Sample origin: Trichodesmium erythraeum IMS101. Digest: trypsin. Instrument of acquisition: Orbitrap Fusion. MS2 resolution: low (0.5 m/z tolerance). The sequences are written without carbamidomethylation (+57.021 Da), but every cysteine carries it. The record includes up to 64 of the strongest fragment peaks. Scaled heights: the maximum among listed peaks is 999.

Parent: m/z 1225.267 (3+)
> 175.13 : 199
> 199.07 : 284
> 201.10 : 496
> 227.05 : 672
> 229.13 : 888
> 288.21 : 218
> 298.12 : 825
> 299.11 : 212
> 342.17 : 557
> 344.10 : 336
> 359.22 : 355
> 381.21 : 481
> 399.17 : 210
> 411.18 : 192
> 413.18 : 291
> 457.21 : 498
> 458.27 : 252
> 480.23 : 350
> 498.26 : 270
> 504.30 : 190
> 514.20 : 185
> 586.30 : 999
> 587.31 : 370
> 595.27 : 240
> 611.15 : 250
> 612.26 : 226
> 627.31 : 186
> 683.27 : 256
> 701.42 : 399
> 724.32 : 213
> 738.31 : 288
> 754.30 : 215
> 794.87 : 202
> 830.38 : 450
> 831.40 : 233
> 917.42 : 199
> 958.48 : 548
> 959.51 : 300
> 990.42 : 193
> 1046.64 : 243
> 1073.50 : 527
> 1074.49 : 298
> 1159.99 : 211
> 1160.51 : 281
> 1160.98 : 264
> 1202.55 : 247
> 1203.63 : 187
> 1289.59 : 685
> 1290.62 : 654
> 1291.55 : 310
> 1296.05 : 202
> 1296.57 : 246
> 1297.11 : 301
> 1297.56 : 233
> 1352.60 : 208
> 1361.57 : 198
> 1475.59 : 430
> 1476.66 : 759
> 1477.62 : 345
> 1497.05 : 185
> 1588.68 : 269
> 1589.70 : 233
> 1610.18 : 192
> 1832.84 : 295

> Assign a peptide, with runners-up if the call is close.
IDLDPEATVESNANLLFNEIWSEDKEDQVALR - 99%

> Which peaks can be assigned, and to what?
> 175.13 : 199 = y1
> 199.07 : 284 = ?
> 201.10 : 496 = a2
> 227.05 : 672 = ?
> 229.13 : 888 = b2
> 288.21 : 218 = y2
> 298.12 : 825 = ?
> 299.11 : 212 = ?
> 342.17 : 557 = b3
> 344.10 : 336 = ?
> 359.22 : 355 = y3
> 381.21 : 481 = ?
> 399.17 : 210 = ?
> 411.18 : 192 = ?
> 413.18 : 291 = ?
> 457.21 : 498 = b4
> 458.27 : 252 = y4
> 480.23 : 350 = y8++
> 498.26 : 270 = ?
> 504.30 : 190 = ?
> 514.20 : 185 = ?
> 586.30 : 999 = y5
> 587.31 : 370 = y5 iso1
> 595.27 : 240 = ?
> 611.15 : 250 = ?
> 612.26 : 226 = ?
> 627.31 : 186 = ?
> 683.27 : 256 = b6
> 701.42 : 399 = y6
> 724.32 : 213 = ?
> 738.31 : 288 = y12++
> 754.30 : 215 = b7
> 794.87 : 202 = y13++
> 830.38 : 450 = y7
> 831.40 : 233 = y7 iso1
> 917.42 : 199 = ?
> 958.48 : 548 = y8
> 959.51 : 300 = y8 iso1
> 990.42 : 193 = y16++
> 1046.64 : 243 = y17++
> 1073.50 : 527 = y9
> 1074.49 : 298 = y9 iso1
> 1159.99 : 211 = ?
> 1160.51 : 281 = y19++
> 1160.98 : 264 = ?
> 1202.55 : 247 = y10
> 1203.63 : 187 = y10 iso1
> 1289.59 : 685 = y11
> 1290.62 : 654 = y11 iso1
> 1291.55 : 310 = ?
> 1296.05 : 202 = ?
> 1296.57 : 246 = y22++
> 1297.11 : 301 = ?
> 1297.56 : 233 = ?
> 1352.60 : 208 = ?
> 1361.57 : 198 = ?
> 1475.59 : 430 = y12
> 1476.66 : 759 = ?
> 1477.62 : 345 = ?
> 1497.05 : 185 = ?
> 1588.68 : 269 = y13
> 1589.70 : 233 = y13 iso1
> 1610.18 : 192 = ?
> 1832.84 : 295 = ?

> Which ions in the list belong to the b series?
b2, b3, b4, b6 and b7.

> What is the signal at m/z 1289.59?
m/z 1289.59 is identified as y11, representing the last 11 residues (SEDKEDQVALR), charge 1+.

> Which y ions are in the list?
y1, y2, y3, y4, y5, y6, y7, y8, y9, y10, y11, y12, y13, y16, y17, y19 and y22.